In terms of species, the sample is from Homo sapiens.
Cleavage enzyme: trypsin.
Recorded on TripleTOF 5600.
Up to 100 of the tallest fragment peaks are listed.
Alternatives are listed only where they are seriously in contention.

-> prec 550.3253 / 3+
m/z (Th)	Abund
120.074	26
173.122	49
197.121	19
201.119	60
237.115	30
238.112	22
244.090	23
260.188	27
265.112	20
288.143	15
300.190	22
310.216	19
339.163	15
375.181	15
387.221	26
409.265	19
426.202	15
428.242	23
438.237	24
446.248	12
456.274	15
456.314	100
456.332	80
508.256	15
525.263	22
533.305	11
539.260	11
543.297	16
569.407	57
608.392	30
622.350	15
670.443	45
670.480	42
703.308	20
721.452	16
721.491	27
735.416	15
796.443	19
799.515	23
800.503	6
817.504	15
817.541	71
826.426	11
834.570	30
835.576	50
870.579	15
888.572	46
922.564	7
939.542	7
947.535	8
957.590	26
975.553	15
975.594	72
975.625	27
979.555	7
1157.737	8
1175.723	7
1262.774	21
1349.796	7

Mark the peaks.
mz,ion
456.314,y4+
975.594,y9+
569.407,y5+
888.572,y8+
670.443,y6+
387.221,b4+
957.590,y9-H2O+
799.515,y7-H2O+
300.190,b3+
409.265,y7++
817.504,y7+
1175.723,y11+
800.503,y7-NH3+

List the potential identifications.
SIVSSSISAFTLPVIK [confident, 99%]